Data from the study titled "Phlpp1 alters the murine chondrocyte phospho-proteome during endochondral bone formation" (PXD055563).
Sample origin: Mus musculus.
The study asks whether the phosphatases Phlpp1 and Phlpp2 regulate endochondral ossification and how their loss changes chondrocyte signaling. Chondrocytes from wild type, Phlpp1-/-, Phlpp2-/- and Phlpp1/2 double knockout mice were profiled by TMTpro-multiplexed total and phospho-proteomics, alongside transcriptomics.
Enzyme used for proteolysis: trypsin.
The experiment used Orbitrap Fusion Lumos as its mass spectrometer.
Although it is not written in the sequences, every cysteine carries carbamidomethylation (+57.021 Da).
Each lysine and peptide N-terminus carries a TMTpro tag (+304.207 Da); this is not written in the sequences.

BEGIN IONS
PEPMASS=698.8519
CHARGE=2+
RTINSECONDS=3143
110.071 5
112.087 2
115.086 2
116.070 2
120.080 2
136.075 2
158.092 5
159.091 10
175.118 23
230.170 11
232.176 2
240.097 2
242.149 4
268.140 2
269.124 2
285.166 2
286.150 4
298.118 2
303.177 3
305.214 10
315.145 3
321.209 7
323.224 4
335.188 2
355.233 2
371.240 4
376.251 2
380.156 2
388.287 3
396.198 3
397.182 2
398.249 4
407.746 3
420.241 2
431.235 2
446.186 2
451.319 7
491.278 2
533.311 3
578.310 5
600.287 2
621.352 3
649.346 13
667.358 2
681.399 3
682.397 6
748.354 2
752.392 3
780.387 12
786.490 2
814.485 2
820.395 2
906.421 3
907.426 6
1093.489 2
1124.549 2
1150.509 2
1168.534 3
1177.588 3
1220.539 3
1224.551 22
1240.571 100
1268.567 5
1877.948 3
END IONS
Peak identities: 175.118 (y1 +R) | 303.177 (y2 +Q) | 431.235 (y3 +Q) | 748.354 (y5 +MW) | 906.421 (y7 +SA) | 491.278 (b2 +GE) | 578.310 (b3 +S) | 649.346 (b4 +A) | 780.387 (b5 +M) | 158.092 (y1-NH3) | 285.166 (y2-H2O) | 286.150 (y2-NH3) | 600.287 (y4-NH3) | 621.352 (a4) | 752.392 (a5) | 446.186 (internal-MWQ) | 112.087 (immonium R-NH3) | 159.091 (immonium W) | 305.214 (whole tag)
ID: GESAMWQQR (secure)
Mods: only the fixed ones
Chemical formula: C53[13C]7H94N16[15N]2O18S
Calculated mass: 1395.6890 Da
Precursor error: +0.2 ppm
Cleavages seen: 7 of 8
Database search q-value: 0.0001
Stretches of unproven order: G1-E2